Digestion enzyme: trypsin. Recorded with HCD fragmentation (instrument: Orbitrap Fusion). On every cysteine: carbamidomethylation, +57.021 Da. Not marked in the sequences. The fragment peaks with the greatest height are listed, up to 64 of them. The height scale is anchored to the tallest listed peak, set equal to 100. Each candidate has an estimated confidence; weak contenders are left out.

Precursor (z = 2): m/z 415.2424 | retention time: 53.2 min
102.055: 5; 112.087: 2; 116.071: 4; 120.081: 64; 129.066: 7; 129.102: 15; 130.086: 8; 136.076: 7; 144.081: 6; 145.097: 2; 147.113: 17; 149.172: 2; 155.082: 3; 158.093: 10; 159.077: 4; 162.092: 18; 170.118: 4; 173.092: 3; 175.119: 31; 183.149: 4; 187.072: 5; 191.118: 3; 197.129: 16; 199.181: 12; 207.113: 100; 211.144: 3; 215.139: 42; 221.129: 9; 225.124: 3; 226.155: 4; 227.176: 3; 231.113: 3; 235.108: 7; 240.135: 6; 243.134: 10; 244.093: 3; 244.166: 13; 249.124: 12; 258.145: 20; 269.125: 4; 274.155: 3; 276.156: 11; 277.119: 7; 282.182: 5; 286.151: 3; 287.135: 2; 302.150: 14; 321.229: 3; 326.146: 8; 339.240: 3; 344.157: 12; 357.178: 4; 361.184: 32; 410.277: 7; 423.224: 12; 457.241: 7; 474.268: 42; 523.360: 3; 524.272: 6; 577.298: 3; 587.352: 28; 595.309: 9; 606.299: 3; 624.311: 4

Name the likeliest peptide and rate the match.
#1 EIILGER - 0.98

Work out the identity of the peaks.
175.119 y(1)+
361.184 y(3)+
474.268 y(4)+
587.352 y(5)+
243.134 b(2)+
158.093 y(1)-NH3+
286.151 y(2)-H2O+
287.135 y(2)-NH3+
344.157 y(3)-NH3+
457.241 y(4)-NH3+
225.124 b(2)-H2O+
102.055 a(1)+
215.139 a(2)+
112.087 imm R-NH3

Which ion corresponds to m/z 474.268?
Peak at m/z 474.268, assigned y(4)+: the last 4 residues (LGER), charge 1+.

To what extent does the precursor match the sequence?
Computed m/z 415.2425, giving -0.3 ppm error.

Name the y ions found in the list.
y1, y3, y4 and y5.

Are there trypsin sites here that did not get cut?
It has none.